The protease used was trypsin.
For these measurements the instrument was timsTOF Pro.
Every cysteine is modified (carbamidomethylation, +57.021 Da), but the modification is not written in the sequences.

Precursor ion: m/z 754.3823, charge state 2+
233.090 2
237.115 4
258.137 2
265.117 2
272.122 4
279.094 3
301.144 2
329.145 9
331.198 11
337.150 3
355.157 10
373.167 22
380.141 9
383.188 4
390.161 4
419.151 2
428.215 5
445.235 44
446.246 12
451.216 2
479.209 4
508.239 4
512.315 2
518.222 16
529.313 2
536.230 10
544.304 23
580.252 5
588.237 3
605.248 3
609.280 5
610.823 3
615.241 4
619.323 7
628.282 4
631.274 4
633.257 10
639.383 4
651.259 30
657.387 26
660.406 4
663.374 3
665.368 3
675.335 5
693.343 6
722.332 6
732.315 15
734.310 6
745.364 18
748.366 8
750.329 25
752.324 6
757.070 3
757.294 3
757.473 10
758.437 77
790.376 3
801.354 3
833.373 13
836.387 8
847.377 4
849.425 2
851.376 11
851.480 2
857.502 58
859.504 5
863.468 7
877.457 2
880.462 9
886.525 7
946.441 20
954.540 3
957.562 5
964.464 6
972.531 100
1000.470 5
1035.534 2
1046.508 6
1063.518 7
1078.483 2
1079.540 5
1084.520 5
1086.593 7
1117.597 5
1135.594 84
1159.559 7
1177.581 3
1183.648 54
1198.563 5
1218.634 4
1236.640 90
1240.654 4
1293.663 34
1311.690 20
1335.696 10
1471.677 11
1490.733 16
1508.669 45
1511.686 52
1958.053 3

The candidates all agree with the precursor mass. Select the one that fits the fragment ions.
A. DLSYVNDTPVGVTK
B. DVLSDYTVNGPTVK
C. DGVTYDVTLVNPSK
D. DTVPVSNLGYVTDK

(C)

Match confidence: confident, 99%
Labelled peaks:
331.198  y3
445.235  y4
544.304  y5
657.387  y6
758.437  y7
857.502  y8
972.531  y9
1135.594  y10
1236.640  y11
1335.696  y12
272.122  b3
373.167  b4
536.230  b5
651.259  b6
750.329  b7
851.376  b8
964.464  b9
1063.518  b10
1177.581  b11
428.215  y4-NH3
639.383  y6-H2O
954.540  y9-H2O
1117.597  y10-H2O
1218.634  y11-H2O
355.157  b4-H2O
518.222  b5-H2O
633.257  b6-H2O
732.315  b7-H2O
833.373  b8-H2O
946.441  b9-H2O
1159.559  b11-H2O
508.239  a5
722.332  a7
1035.534  a10
745.364  prec-H2O 2+
265.117  TY internal
279.094  YD internal
380.141  TYD internal
479.209  VTYD internal